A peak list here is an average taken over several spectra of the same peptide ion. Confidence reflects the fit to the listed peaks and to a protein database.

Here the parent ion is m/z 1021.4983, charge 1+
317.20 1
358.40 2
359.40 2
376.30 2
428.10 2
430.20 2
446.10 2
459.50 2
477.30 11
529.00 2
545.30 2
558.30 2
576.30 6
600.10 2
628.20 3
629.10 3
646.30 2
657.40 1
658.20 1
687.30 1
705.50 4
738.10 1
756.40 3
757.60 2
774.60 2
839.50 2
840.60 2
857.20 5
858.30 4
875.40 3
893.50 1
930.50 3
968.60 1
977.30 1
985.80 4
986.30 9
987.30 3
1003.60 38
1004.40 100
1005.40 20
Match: C(cam)GVEVTQTK [0.99]
Mods: carbamidomethylation on C1; Formula: C41H72N12O16S; Theoretical neutral mass: 1020.4910 Da; Explained intensity: 60%; Cleavages seen: 2 of 8; Source protein: DNA-directed RNA polymerase subunit beta' (rpoC, P0A8T7); Protein positions: 88-96; Organism: Escherichia coli; Order not shown by the fragments: C1-V3, E4-V5, T6-K9
Fragment annotation: y4 (477.30), y6 (705.50), b7-H2O (756.40), b7-H2O 13C (757.60), parent-H2O (1003.60), parent-NH3 (1004.40)

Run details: The biological material was derived from Escherichia coli. Spectra were acquired by CID fragmentation. Fragment m/z values are accurate only to about 0.5.